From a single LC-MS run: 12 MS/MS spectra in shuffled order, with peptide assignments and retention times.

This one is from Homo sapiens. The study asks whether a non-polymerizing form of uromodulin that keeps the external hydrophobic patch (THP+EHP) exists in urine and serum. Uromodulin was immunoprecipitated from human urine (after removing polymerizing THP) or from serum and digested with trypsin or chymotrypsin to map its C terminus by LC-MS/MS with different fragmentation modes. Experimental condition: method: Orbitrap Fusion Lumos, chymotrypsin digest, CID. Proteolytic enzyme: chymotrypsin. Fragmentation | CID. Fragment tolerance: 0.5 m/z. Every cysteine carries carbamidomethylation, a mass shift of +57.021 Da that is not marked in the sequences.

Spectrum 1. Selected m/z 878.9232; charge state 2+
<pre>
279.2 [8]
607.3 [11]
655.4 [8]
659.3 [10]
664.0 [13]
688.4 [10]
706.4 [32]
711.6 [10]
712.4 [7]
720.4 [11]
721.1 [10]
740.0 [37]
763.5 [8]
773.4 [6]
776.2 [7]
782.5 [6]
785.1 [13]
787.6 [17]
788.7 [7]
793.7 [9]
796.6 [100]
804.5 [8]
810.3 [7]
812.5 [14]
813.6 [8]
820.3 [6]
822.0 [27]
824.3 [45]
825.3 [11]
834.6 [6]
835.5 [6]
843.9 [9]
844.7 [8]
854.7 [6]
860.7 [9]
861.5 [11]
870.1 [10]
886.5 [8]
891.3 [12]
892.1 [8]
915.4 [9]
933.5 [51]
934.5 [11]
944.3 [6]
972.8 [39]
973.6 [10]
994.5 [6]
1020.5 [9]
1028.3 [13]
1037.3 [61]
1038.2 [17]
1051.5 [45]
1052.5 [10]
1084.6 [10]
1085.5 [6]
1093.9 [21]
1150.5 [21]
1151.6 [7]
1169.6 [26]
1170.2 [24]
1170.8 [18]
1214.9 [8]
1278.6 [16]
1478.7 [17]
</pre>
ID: YDTVQVGGISDTNQIF 95%
Peak labels: 824.3 is y7, 994.5 is y9, 1051.5 is y10, 1150.5 is y11, 1278.6 is y12, 607.3 is b5, 706.4 is b6, 763.5 is b7, 820.3 is b8, 933.5 is b9, 1020.5 is b10, 720.4 is y6-NH3, 688.4 is b6-H2O, 915.4 is b9-H2O, 279.2 is y2 or b2, 1478.7 is y14 or b14, 870.1 is precursor-H2O(2+), 825.3 is y7 iso1, 934.5 is b9 iso1, 1052.5 is y10 iso1, 1151.6 is y11 iso1
Elution time: 115.0 minutes

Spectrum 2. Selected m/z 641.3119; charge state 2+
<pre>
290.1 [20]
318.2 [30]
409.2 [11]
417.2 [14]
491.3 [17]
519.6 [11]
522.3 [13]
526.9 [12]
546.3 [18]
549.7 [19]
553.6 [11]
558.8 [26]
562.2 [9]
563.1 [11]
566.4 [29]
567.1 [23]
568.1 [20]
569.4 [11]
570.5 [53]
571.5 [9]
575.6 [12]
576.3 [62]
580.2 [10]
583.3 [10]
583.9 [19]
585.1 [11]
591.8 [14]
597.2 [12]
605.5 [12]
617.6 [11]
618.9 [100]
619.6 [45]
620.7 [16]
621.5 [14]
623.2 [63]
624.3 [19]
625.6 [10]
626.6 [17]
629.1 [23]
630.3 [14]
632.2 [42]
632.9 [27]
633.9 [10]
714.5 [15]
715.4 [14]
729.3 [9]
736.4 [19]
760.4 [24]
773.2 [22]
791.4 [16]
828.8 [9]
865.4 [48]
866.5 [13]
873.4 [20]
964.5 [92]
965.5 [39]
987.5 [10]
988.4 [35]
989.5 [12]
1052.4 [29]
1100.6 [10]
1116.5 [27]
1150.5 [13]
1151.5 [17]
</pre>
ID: MWVEDVLDKF 99%
Peak labels: 409.2 is y3, 522.3 is y4, 736.4 is y6, 865.4 is y7, 964.5 is y8, 1150.5 is y9, 318.2 is b2, 417.2 is b3, 546.3 is b4, 760.4 is b6, 873.4 is b7, 988.4 is b8, 1116.5 is b9, 290.1 is a2, 632.2 is precursor-H2O(2+), 866.5 is y7 iso1, 965.5 is y8 iso1, 989.5 is b8 iso1
Elution time: 146.9 minutes

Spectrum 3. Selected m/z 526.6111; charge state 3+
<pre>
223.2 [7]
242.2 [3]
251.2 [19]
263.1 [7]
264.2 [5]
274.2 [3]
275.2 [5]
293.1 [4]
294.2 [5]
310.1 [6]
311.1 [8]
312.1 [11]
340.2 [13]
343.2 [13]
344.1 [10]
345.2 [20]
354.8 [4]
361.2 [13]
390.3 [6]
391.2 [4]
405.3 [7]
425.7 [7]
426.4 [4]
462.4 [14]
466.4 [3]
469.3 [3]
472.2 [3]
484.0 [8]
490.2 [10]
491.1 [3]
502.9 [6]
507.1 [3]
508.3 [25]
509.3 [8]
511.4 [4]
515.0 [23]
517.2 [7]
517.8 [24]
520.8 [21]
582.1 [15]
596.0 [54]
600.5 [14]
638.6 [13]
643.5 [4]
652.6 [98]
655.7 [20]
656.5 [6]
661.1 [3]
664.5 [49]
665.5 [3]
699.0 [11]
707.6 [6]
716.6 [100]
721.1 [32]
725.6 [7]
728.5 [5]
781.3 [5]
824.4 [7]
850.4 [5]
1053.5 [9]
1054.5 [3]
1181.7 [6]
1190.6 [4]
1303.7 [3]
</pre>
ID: HLQGEREPGWIKQ 99%
Peak labels: 275.2 is y2, 728.5 is y6, 600.5 is y10(2+), 664.5 is y11(2+), 721.1 is y12(2+), 251.2 is b2, 850.4 is b7, 425.7 is b7(2+), 502.9 is b9(2+), 1190.6 is b10, 596.0 is b10(2+), 1303.7 is b11, 652.6 is b11(2+), 716.6 is b12(2+), 223.2 is a2, 361.2 is b6(2+) or b3-H2O, 655.7 is y11-H2O(2+) or y11-NH3(2+), 520.8 is precursor-H2O(3+)
Elution time: 22.8 minutes

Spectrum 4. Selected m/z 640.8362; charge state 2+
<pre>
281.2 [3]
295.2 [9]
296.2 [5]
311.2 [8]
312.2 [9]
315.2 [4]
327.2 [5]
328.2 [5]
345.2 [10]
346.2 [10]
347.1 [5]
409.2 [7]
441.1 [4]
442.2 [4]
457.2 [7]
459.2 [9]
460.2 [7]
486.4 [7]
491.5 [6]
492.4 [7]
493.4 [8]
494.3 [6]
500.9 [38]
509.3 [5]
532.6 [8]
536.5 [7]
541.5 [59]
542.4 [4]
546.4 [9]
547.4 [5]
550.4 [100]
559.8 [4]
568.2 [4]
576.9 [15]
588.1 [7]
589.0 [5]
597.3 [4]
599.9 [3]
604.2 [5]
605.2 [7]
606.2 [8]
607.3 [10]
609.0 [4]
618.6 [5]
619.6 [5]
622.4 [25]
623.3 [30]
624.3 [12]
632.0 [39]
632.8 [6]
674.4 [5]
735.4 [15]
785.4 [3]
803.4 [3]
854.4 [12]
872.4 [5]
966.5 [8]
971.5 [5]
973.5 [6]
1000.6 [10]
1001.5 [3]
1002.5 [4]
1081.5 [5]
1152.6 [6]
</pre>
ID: KADYEKHKVY 99%
Peak labels: 281.2 is y2, 409.2 is y3, 546.4 is y4, 674.4 is y5, 803.4 is y6, 966.5 is y7, 541.5 is y8(2+), 1152.6 is y9, 576.9 is y9(2+), 315.2 is b3, 607.3 is b5, 735.4 is b6, 872.4 is b7, 1000.6 is b8, 500.9 is b8(2+), 550.4 is b9(2+), 785.4 is y6-H2O, 854.4 is b7-H2O, 632.0 is precursor-H2O(2+), 1001.5 is b8 iso1
Elution time: 14.4 minutes

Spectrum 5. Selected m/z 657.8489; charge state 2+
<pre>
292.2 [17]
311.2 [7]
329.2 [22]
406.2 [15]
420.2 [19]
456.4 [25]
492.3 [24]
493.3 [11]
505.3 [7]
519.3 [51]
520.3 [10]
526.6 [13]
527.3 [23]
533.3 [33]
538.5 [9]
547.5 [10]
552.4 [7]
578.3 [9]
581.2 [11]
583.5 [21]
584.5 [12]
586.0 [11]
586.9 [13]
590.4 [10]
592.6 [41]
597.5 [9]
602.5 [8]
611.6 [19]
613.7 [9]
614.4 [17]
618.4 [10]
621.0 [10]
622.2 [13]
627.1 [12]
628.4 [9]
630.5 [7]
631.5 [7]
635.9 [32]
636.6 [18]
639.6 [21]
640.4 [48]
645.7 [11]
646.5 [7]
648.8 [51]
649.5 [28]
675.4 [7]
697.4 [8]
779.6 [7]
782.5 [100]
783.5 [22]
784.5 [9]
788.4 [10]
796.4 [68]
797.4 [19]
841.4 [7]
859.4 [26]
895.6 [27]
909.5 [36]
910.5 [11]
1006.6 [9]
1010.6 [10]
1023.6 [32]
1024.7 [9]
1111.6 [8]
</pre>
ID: VIDPNTGVITTQG 99%
Peak labels: 406.2 is y4, 519.3 is y5, 618.4 is y6, 675.4 is y7, 640.4 is b6, 697.4 is b7, 796.4 is b8, 909.5 is b9, 1010.6 is b10, 1111.6 is b11, 311.2 is b3-NH3, 779.6 is b8-NH3, 648.8 is precursor-H2O(2+), 520.3 is y5 iso1, 797.4 is b8 iso1, 910.5 is b9 iso1
Elution time: 57.6 minutes

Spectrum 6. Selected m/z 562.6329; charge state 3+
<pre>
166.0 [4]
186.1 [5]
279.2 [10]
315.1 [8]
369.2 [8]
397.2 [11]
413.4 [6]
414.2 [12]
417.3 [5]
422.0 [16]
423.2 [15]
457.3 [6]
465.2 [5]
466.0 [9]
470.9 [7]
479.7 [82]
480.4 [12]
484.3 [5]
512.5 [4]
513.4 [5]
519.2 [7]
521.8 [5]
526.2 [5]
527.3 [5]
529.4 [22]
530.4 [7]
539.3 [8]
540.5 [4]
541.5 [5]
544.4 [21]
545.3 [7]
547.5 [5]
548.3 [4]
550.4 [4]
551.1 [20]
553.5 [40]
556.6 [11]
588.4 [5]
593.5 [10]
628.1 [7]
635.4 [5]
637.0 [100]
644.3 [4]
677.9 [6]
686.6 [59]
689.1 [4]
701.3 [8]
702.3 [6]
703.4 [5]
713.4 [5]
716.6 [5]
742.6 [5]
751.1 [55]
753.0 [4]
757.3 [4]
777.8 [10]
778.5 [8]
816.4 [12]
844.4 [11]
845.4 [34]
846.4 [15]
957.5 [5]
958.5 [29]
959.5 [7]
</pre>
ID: ANEVSQKIGDNLREL 99%
Peak labels: 417.3 is y3, 644.3 is y5, 816.4 is y7, 465.2 is y8(2+), 529.4 is y9(2+), 593.5 is y10(2+), 637.0 is y11(2+), 686.6 is y12(2+), 751.1 is y13(2+), 539.3 is y14(3+), 186.1 is b2, 315.1 is b3, 414.2 is b4, 757.3 is b7, 521.8 is b10(2+), 635.4 is b12(2+), 713.4 is b13(2+), 777.8 is b14(2+), 397.2 is b4-NH3, 556.6 is precursor-H2O(3+)
Elution time: 58.7 minutes

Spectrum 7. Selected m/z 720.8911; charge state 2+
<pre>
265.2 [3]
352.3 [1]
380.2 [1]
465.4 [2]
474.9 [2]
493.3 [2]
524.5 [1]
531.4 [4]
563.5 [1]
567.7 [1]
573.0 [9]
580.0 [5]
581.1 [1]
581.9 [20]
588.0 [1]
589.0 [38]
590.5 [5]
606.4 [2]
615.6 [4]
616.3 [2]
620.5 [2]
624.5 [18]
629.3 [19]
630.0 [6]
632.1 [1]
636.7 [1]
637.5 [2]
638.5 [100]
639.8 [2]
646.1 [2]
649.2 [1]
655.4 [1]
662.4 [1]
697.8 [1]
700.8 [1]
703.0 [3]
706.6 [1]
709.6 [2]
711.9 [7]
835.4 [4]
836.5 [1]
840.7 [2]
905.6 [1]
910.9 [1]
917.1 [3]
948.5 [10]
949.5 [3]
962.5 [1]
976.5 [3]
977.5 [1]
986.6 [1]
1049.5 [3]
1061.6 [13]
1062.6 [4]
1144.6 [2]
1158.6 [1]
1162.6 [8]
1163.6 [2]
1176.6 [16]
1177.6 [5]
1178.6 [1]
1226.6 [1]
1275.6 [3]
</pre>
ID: TIHLPSGEILDVF 99%
Peak labels: 265.2 is y2, 493.3 is y4, 976.5 is y9, 465.4 is b4, 835.4 is b8, 948.5 is b9, 474.9 is b9(2+), 1061.6 is b10, 531.4 is b10(2+), 1176.6 is b11, 589.0 is b11(2+), 1275.6 is b12, 638.5 is b12(2+), 629.3 is b12-H2O(2+), 711.9 is precursor-H2O(2+), 836.5 is b8 iso1, 949.5 is b9 iso1, 977.5 is y9 iso1, 1062.6 is b10 iso1, 1177.6 is b11 iso1
Elution time: 135.6 minutes

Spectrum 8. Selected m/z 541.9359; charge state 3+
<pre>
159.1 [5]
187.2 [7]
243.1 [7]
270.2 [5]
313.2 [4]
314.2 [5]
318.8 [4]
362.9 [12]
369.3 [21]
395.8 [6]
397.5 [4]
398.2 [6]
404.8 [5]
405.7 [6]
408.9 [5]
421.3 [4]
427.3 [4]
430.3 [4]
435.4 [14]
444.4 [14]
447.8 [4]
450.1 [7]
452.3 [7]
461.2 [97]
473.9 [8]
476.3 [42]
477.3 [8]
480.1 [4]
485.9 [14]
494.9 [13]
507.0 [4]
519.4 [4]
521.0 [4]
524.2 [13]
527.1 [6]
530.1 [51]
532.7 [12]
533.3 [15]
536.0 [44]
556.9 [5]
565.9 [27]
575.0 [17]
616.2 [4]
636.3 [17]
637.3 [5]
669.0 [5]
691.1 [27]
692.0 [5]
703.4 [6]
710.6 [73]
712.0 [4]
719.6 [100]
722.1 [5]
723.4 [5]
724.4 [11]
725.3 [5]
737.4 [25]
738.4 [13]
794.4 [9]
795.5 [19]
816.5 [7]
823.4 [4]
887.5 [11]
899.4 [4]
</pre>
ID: SVTSRGDLATCPRGF 99%
Peak labels: 476.3 is y4, 636.3 is y5, 737.4 is y6, 369.3 is y6(2+), 404.8 is y7(2+), 461.2 is y8(2+), 669.0 is y12(2+), 719.6 is y13(2+), 187.2 is b2, 703.4 is b7, 816.5 is b8, 408.9 is b8(2+), 887.5 is b9, 444.4 is b9(2+), 494.9 is b10(2+), 575.0 is b11(2+), 710.6 is y13-H2O(2+), 270.2 is b3-H2O, 435.4 is b9-H2O(2+), 485.9 is b10-H2O(2+), 565.9 is b11-H2O(2+), 159.1 is a2, 536.0 is precursor-H2O(3+), 477.3 is y4 iso1, 637.3 is y5 iso1, 738.4 is y6 iso1
Elution time: 33.9 minutes

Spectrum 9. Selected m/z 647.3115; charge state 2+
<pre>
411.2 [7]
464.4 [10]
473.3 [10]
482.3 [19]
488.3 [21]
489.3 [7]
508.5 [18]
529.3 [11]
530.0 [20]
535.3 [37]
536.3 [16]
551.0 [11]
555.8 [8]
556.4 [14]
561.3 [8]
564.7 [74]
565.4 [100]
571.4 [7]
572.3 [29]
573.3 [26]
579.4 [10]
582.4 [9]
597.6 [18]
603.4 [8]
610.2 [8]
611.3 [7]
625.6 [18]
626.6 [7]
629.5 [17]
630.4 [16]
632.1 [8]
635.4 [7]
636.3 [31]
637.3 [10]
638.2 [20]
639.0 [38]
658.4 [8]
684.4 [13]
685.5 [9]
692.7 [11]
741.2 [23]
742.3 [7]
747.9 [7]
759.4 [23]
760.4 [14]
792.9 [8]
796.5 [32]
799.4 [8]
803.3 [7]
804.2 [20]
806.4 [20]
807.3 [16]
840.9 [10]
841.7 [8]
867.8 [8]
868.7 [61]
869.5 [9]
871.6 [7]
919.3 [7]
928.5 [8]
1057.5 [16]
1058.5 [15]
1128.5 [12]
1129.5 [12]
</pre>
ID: SMRIPVDEEAF 99%
Peak labels: 610.2 is y5, 806.4 is y7, 919.3 is y8, 488.3 is b4, 684.4 is b6, 799.4 is b7, 928.5 is b8, 1057.5 is b9, 1128.5 is b10, 564.7 is b10(2+), 638.2 is precursor-H2O(2+), 489.3 is b4 iso1
Elution time: 78.4 minutes

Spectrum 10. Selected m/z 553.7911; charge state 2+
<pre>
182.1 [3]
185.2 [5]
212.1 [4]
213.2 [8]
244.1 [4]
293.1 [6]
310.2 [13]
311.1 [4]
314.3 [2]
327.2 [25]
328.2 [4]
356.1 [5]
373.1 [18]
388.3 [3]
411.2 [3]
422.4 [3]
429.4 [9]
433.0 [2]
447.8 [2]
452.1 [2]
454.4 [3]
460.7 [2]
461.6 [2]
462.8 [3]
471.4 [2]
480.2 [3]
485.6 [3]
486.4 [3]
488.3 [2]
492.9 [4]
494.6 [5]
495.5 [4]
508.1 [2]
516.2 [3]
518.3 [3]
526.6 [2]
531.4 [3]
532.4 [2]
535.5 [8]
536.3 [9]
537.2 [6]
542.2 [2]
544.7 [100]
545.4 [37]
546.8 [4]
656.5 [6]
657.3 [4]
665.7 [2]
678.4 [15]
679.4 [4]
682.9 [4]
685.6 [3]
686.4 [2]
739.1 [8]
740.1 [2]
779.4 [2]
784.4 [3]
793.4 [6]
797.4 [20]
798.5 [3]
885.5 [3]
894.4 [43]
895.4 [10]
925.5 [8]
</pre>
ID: VLTDPEAAKY 99%
Peak labels: 182.1 is y1, 310.2 is y2, 678.4 is y6, 793.4 is y7, 894.4 is y8, 213.2 is b2, 314.3 is b3, 429.4 is b4, 797.4 is b8, 925.5 is b9, 293.1 is y2-NH3, 411.2 is b4-H2O, 779.4 is b8-H2O, 185.2 is a2, 544.7 is precursor-H2O(2+), 679.4 is y6 iso1, 798.5 is b8 iso1, 895.4 is y8 iso1
Elution time: 34.2 minutes

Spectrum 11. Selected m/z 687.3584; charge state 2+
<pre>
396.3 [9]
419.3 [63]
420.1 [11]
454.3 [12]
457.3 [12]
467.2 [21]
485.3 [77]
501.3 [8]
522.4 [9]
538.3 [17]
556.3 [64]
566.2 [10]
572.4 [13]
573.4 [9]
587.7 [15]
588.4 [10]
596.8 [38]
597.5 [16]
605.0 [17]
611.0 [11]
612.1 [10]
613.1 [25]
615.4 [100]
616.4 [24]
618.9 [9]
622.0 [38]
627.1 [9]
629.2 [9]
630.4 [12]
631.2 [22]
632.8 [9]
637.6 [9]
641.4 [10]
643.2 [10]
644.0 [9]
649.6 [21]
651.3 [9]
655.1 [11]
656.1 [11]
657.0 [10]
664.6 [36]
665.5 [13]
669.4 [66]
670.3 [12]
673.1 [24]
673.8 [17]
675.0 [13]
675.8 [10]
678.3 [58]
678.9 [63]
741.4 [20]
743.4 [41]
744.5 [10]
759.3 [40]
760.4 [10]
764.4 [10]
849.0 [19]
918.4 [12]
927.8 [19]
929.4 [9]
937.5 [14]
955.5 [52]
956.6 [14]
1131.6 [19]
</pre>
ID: IESDSVQPVPRF 99%
Peak labels: 419.3 is y3, 615.4 is y5, 743.4 is y6, 929.4 is y8, 1131.6 is y10, 631.2 is b6, 759.3 is b7, 955.5 is b9, 501.3 is y4-NH3, 741.4 is b7-H2O, 937.5 is b9-H2O, 678.3 is precursor-H2O(2+), 420.1 is y3 iso1, 616.4 is y5 iso1, 744.5 is y6 iso1, 760.4 is b7 iso1, 956.6 is b9 iso1
Elution time: 57.9 minutes

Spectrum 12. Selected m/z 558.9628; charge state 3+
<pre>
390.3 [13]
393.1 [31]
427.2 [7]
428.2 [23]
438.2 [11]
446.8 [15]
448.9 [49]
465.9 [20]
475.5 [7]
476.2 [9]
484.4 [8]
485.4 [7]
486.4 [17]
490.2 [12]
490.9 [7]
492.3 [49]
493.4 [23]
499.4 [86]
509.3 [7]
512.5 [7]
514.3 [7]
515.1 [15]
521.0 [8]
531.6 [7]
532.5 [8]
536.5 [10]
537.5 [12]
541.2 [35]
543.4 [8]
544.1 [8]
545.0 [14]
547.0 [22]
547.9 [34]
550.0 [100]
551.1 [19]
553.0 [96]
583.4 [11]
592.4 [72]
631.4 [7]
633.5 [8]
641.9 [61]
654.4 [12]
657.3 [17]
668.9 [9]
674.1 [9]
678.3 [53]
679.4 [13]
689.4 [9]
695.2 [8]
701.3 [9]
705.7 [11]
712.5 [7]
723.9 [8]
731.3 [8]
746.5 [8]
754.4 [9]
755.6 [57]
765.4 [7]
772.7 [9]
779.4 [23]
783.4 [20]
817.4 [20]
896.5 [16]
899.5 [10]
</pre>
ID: RLSEPAELTDAVKVM[Oxidation] 99%
Peak labels: 393.1 is y3, 492.3 is y4, 678.3 is y6, 779.4 is y7, 390.3 is y7(2+), 446.8 is y8(2+), 547.0 is y10(2+), 654.4 is b6, 783.4 is b7, 896.5 is b8, 448.9 is b8(2+), 499.4 is b9(2+), 592.4 is b11(2+), 641.9 is b12(2+), 755.6 is b14(2+), 765.4 is b7-H2O, 547.9 is b10-H2O(2+), 746.5 is b14-H2O(2+), 583.4 is b5 or b11-H2O(2+), 553.0 is precursor-H2O(3+), 679.4 is y6 iso1
Elution time: 59.0 minutes